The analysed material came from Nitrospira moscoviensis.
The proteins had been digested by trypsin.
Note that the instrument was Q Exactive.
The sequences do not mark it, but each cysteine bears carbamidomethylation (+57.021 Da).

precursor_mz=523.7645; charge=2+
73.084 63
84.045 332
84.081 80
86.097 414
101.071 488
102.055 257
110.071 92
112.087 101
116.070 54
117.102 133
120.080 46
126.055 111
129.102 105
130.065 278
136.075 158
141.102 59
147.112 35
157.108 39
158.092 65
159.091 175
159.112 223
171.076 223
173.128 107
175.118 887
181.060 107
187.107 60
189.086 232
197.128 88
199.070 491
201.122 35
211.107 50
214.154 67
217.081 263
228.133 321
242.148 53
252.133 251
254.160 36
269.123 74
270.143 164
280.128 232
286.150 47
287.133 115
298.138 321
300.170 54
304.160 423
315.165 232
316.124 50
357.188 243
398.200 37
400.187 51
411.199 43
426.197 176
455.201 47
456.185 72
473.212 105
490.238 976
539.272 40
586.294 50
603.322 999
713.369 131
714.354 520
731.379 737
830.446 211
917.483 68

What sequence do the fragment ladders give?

A neutral mass of 1045.514 Da follows from the precursor at m/z 523.7645 with charge 2+.

The y series goes from the C-terminus, and its starting value is water plus a proton (19.018):
y1 175.118: +156.100 = R
y2 304.160: +129.042 = E
y3 490.238: +186.078 = W
y4 603.322: +113.084 = L/I
y5 731.379: +128.057 = Q
y6 830.446: +99.067 = V
y7 917.483: +87.037 = S
Going from the last y ion to the whole peptide (MH+): 129.04 = E

The peptide matched here is ESVQLWER; its mass is calculated as 1045.519 Da. The masses do not tell L from I, so that choice is not read from the ladders.

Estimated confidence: confident, 99%
Peaks accounted for: 603.322 (y4); 490.238 (y3); 175.118 (y1); 731.379 (y5); 714.354 (y5-NH3); 199.070 (b2-H2O); 101.071 (immonium Q); 304.160 (y2); 86.097 (immonium L/I); 84.045 (immonium E-H2O); 298.138 (b3-H2O); 228.133 (internal-VQ); 217.081 (b2); 102.055 (a1); 357.188 (y5-H2O^2); 189.086 (a2); 315.165 (internal-SVQ); 159.112 (internal-SV-CO); 830.446 (y6); 426.197 (b4-H2O); 159.091 (immonium W); 713.369 (y5-H2O); 287.133 (y2-NH3); 473.212 (y3-NH3); 112.087 (immonium R-NH3); 917.483 (y7); 214.154 (internal-QL-CO); 158.092 (y1-NH3); 187.107 (internal-SV); 300.170 (internal-LW); 242.148 (internal-QL); 586.294 (y4-NH3); 286.150 (y2-H2O); 157.108 (y1-H2O)